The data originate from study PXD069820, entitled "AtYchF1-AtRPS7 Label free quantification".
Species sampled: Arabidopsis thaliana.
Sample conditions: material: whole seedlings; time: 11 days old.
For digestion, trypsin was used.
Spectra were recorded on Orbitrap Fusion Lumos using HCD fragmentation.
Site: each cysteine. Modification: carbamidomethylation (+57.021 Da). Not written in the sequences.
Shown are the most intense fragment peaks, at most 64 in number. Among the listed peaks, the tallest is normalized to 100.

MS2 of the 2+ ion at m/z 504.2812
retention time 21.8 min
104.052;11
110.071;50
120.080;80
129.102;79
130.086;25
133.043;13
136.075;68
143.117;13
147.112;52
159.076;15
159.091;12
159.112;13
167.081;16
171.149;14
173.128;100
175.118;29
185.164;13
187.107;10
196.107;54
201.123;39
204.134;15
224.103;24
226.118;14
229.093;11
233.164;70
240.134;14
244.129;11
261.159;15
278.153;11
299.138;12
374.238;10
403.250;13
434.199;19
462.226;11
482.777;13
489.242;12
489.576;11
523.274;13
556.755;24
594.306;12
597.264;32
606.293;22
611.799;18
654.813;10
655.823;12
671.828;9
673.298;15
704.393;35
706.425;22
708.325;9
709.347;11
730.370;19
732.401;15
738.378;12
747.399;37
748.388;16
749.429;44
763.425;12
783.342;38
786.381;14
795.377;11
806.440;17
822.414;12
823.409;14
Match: FPELFLNK
Confidence: low
Alternative assignments: LLFTASNNK (very low)
Different peptides fit this precursor.
Neutral mass: 1006.548 Da
Annotation, assuming the first: imm F 120.080, y1-H2O 129.102, y1-NH3 130.086, y1 147.112, y2-NH3 244.129, y2 261.159, y3 374.238, b6 747.399, y6 763.425